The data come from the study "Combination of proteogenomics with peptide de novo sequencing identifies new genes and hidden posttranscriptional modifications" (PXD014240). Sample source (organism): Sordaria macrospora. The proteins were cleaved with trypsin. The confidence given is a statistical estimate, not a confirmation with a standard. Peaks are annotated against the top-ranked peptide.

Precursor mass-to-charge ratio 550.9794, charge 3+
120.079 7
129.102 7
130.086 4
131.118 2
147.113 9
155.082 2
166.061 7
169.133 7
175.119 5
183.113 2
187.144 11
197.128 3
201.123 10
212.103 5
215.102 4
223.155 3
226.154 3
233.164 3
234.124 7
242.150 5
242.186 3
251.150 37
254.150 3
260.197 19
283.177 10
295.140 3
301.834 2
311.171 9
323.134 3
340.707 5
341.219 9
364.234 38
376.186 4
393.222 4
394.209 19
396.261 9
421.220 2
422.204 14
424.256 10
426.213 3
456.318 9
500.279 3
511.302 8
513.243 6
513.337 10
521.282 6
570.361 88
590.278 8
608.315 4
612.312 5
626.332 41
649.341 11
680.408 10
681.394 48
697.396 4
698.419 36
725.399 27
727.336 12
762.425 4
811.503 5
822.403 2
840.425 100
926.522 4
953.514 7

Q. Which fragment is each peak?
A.
- 147.113: y1 +K
- 260.197: y2 +L
- 456.318: y4 +PV
- 513.337: y5 +G
- 570.361: y6 +G
- 698.419: y7 +Q
- 811.503: y8 +I
- 926.522: y9 +D
- 251.150: b2 +IH
- 364.234: b3 +L
- 511.302: b4 +F
- 626.332: b5 +D
- 725.399: b6 +V
- 840.425: b7 +D
- 953.514: b8 +I
- 129.102: y1-H2O
- 130.086: y1-NH3
- 242.186: y2-H2O
- 681.394: y7-NH3
- 608.315: b5-H2O
- 223.155: a2
- 155.082: internal GP
- 169.133: internal PV-CO
- 197.128: internal PV
- 212.103: internal GGP
- 215.102: internal DV
- 242.150: internal IQ
- 254.150: internal GPV
- 311.171: internal GGPV
- 376.186: internal LFD
- 513.243: internal HLFD
- 120.079: imm(F)

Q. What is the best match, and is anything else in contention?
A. IHLFDVDIQGGPVLK - 0.99
Likely interfering peptide: TINSMVDQLQQFAR (3+), giving y1 175.119, y3 393.222, y4 521.282, y5 649.341, y6 762.425